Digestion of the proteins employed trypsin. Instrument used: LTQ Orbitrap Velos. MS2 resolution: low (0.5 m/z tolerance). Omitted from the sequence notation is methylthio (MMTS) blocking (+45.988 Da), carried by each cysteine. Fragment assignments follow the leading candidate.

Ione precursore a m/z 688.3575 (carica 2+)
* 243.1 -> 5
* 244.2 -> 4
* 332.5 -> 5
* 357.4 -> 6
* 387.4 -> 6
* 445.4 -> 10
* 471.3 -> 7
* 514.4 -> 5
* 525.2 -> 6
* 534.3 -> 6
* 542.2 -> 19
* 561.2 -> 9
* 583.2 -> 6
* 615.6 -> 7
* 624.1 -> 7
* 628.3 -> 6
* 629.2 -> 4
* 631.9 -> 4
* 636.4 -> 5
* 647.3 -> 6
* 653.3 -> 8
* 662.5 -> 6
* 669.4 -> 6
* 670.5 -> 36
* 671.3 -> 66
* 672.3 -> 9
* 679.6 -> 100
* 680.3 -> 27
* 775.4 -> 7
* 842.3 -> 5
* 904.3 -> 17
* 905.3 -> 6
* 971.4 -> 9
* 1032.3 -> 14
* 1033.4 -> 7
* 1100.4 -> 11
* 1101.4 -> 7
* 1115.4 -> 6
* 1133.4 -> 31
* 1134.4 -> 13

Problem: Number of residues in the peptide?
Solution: 11 residues long.

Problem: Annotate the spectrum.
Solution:
| m/z | ion |
|---|---|
| 534.3 | y(4) |
| 647.3 | y(5) |
| 775.4 | y(6) |
| 904.3 | y(7) |
| 1032.3 | y(8) |
| 1133.4 | y(9) |
| 243.1 | b(2) |
| 842.3 | b(7) |
| 971.4 | b(8) |
| 1100.4 | b(9) |
| 1115.4 | y(9)-H2O |
| 583.2 | b(5)-H2O |
| 679.6 | parent-H2O^2 |
| 680.3 | parent-NH3^2 |
| 905.3 | y(7) 13C |
| 1033.4 | y(8) 13C |
| 1101.4 | b(9) 13C |
| 1134.4 | y(9) 13C |

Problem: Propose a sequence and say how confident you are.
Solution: NKTKEQIEEEK, 99%

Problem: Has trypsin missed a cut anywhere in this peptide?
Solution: Yes: after K2 and K4 (2 in all).

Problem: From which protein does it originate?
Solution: Troponin T (BEMITA_LOCUS5812, A0A9P0C9B1), residues 146 to 156.